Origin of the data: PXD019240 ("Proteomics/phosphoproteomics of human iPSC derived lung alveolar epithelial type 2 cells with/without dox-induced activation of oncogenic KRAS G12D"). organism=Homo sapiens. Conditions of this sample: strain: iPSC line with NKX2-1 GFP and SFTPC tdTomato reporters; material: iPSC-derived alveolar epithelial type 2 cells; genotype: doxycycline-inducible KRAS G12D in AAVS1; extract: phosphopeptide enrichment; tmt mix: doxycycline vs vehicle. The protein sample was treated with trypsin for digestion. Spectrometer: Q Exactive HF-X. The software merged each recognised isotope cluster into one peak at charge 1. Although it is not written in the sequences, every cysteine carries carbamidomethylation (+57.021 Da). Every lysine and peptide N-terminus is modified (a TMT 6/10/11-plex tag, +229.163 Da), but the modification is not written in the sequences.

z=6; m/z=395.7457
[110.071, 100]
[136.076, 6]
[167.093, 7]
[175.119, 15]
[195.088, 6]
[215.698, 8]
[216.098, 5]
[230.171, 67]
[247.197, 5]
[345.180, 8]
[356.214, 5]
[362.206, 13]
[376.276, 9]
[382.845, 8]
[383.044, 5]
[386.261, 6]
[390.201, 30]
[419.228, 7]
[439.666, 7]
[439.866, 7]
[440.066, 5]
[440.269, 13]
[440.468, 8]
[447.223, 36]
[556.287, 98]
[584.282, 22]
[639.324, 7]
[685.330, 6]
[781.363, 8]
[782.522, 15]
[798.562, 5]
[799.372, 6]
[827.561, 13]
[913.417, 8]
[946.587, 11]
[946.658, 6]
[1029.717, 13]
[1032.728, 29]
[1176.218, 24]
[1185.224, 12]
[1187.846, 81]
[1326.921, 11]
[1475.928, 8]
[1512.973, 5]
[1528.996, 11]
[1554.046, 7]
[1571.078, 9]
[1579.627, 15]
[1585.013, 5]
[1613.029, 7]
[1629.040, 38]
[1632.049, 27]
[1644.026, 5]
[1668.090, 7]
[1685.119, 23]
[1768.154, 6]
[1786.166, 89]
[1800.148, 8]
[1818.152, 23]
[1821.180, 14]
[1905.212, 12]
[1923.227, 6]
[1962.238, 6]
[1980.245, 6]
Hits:
#1 CGHTNNLRPKKK - 99%
Calculated monoisotopic mass: 2368.4297 Da
Backbone bonds with an ion: 8 of 11
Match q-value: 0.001
Taxon: Homo sapiens
Stretches of unproven order: L7-R8, P9-K11
Assignments:
y1+ 376.276
y4+ 1187.846
y7+ 1571.078
y8+ 1685.119
y9+ 1786.166
y10+ 1923.227
y11+ 1980.245
b1+ 390.201
b2+ 447.223
b3+ 584.282
b4+ 685.330
b5+ 799.372
b6+ 913.417
y5-NH3+ 1326.921
y7-NH3+ 1554.046
y8-NH3+ 1668.090
y9-H2O+ 1768.154
y10-H2O+ 1905.212
y11-H2O+ 1962.238
b5-H2O+ 781.363
a1+ 362.206
a2+ 419.228
a3+ 556.287
prec++ 1185.224
GH-CO internal 167.093
GH internal 195.088
TN internal 216.098
immonium H 110.071
intact tag 230.171